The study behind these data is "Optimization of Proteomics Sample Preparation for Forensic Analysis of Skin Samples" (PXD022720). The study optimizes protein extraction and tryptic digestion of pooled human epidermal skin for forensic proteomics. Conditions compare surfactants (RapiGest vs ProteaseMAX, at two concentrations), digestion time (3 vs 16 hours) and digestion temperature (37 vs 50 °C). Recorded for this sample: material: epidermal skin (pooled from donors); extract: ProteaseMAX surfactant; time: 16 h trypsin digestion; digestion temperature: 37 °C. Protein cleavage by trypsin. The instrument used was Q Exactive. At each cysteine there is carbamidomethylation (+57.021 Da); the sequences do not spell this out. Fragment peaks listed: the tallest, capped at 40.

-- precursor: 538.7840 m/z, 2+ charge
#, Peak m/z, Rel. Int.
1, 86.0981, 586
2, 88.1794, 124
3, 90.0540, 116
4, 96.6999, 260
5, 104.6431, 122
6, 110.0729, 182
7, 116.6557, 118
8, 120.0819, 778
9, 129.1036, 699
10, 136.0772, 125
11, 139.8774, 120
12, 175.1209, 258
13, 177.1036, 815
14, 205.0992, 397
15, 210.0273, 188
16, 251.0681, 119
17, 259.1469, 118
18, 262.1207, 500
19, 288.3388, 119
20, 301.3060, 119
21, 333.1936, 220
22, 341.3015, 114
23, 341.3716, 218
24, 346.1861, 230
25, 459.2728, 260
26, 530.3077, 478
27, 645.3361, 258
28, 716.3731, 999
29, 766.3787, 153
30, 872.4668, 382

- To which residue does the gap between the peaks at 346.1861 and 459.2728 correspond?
  The two peaks differ by 113.0867; this matches leucine or isoleucine (L/I), residue mass 113.0841.

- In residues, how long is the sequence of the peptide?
  11 amino acid residues.

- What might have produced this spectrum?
  GFGVADALGNR (0.99)

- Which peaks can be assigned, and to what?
  86.0981 (imm(L/I)), 120.0819 (imm(F)), 175.1209 (y1+), 177.1036 (a2+), 205.0992 (b2+), 262.1207 (b3+), 346.1861 (y3+), 459.2728 (y4+), 530.3077 (y5+), 645.3361 (y6+), 716.3731 (y7+), 872.4668 (y9+)

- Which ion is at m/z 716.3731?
  That peak, m/z 716.3731, is y7+: the last 7 residues (ADALGNR), charge 1+.